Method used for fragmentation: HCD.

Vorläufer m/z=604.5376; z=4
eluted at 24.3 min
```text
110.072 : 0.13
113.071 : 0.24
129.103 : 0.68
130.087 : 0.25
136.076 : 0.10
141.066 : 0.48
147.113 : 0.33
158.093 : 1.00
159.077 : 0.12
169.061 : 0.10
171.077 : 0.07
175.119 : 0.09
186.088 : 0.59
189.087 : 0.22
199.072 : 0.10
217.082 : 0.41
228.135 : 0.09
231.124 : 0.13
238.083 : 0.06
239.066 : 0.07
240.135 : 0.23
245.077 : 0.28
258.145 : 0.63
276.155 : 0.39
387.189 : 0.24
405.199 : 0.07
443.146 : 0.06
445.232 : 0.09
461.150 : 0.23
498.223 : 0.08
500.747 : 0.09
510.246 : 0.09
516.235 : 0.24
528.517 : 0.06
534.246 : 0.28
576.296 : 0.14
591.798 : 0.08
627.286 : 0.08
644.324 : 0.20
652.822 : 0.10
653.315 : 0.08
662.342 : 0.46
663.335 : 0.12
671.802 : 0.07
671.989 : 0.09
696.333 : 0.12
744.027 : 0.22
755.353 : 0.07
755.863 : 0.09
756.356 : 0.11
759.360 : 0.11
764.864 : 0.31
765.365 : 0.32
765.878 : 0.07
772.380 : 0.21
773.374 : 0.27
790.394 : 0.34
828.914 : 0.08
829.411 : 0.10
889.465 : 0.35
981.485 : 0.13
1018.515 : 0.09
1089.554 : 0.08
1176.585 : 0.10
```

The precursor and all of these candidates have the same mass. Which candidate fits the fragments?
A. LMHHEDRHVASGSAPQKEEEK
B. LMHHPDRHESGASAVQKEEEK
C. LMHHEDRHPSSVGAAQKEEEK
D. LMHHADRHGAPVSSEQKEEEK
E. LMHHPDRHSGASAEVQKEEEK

Option E.

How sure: 0.90
Annotated peaks:
| m/z | ion |
|---|---|
| 129.103 | y1-H2O |
| 258.145 | y2-H2O |
| 141.066 | int. AS-H2O |
| 662.342 | y5 |
| 276.155 | y2 |
| 889.465 | y7 |
| 790.394 | y6 |
| 147.113 | y1 |
| 765.365 | y14++ isotope |
| 764.864 | y14++ |
| 534.246 | y4 |
| 773.374 | y6-NH3 |
| 130.087 | y1-NH3 |
| 387.189 | y3-H2O |
| 516.235 | y4-H2O |
| 772.380 | y6-H2O |
| 644.324 | y5-H2O |
| 110.072 | Imm-H |
| 159.077 | int. AS |
| 696.333 | y13++ |
| 756.356 | y14-NH3++ |
| 1176.585 | y10 |
| 652.822 | y12++ |
| 445.232 | y7++ |
| 510.246 | y14+++ |
| 1018.515 | y8 |
| 228.135 | int. VQ |
| 500.747 | y8-H2O++ |
| 755.863 | y14-H2O++ |
| 1089.554 | y9 |
| 405.199 | y3 |